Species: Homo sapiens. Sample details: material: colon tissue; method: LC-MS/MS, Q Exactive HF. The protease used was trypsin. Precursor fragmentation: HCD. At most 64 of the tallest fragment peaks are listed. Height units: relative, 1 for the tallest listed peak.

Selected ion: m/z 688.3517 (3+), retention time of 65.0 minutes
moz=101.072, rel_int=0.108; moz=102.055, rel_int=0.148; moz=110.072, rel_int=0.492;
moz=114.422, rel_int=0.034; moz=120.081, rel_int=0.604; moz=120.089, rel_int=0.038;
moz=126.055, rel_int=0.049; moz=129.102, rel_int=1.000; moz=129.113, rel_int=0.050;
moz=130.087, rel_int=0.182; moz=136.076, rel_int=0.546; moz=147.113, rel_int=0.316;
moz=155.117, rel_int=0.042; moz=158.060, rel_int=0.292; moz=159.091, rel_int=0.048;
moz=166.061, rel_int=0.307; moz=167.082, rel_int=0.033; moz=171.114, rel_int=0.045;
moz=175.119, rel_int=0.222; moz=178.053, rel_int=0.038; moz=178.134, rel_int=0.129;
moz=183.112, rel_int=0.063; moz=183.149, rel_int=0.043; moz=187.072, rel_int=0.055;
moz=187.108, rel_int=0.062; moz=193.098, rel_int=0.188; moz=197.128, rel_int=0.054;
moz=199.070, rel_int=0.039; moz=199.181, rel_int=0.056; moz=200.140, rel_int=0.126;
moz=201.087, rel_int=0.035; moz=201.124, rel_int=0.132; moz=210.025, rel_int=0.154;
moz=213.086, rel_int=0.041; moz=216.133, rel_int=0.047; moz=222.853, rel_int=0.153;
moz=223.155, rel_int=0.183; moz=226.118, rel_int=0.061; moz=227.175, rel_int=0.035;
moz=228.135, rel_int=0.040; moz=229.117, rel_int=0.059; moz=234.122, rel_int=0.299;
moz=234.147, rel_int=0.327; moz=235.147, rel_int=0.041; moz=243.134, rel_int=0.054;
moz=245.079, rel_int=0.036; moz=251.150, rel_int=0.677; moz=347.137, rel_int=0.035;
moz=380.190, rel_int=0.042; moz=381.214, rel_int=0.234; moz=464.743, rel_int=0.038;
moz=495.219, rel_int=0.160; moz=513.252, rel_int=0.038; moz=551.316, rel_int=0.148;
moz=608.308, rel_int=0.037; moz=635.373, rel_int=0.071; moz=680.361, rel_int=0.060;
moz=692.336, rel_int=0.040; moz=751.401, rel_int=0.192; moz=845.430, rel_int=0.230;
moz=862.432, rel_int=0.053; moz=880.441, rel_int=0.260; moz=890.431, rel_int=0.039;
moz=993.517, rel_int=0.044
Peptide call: LHEDLKGYNIEAEGLFSK
Certainty: almost certain, 99%
Runners-up: none
Monoisotopic mass: 2062.0371 Da
Precursor mass error: -1.9 ppm
Matched intensity: 67%
Bonds covered: 12 of 17
Protein match: AFG1-like ATPase (AFG1L, Q8WV93)
Location: 104-121
Taxon: Homo sapiens
Precursor neutral mass: 2062.033 Da
Stretches of unproven order: L1-H2, K6-N9, G14-L15
Peak annotations:
ion	m/z
y1	147.113
y2	234.147
y3	381.214
y5	551.316
y6	680.361
y7	751.401
y8	880.441
y9	993.517
b2	251.150
b3	380.190
b4	495.219
b5	608.308
b12(2+)	692.336
y1-H2O	129.102
y1-NH3	130.087
y2-H2O	216.133
y8-H2O	862.432
a2	223.155
internal-GL	171.114
internal-EG	187.072
internal-NI-CO	200.140
internal-EA	201.087
internal-DL-CO	201.124
internal-NI	228.135
internal-DL	229.117
internal-IE	243.134
internal-ED	245.079
immonium E	102.055
immonium H	110.072
immonium F	120.081
immonium Y	136.076